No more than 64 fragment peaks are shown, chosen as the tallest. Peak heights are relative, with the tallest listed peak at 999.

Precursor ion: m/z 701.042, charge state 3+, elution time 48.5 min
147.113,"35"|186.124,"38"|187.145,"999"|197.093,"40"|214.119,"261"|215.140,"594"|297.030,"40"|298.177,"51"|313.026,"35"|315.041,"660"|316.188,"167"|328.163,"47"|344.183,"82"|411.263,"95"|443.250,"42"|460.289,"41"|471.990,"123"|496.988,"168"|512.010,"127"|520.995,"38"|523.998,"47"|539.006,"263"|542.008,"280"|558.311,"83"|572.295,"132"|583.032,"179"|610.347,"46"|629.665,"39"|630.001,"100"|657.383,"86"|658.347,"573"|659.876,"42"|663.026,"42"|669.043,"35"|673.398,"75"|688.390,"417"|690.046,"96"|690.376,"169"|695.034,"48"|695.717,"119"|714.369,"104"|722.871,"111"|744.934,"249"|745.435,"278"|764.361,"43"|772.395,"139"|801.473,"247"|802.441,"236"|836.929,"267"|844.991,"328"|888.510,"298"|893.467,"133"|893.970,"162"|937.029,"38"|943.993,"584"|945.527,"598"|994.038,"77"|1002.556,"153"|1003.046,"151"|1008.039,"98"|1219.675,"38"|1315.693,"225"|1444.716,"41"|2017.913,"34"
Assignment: TITLEVEPSDTIEN[Deamidated]VKAKI, probability 0.90
Mods: deamidation on N14; Monoisotopic mass: 2100.1202 Da; Matched intensity: 40%; Backbone bonds with an ion: 6 of 18; Stretches of unproven order: T1-I2, P8-I19
Peak identities: 1315.693 is y12 | 658.347 is y12 2+ | 1444.716 is y13 | 722.871 is y13 2+ | 772.395 is y14 2+ | 836.929 is y15 2+ | 893.467 is y16 2+ | 943.993 is y17 2+ | 629.665 is y17 3+ | 215.140 is b2 | 316.188 is b3 | 558.311 is b5 | 657.383 is b6 | 714.369 is y13-NH3 2+ | 298.177 is b3-H2O | 411.263 is b4-H2O | 187.145 is a2 | 695.034 is precursor-H2O 3+ | 893.970 is y16 2+ isotope

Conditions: The sample is from Homo sapiens. The method of fragmentation was HCD.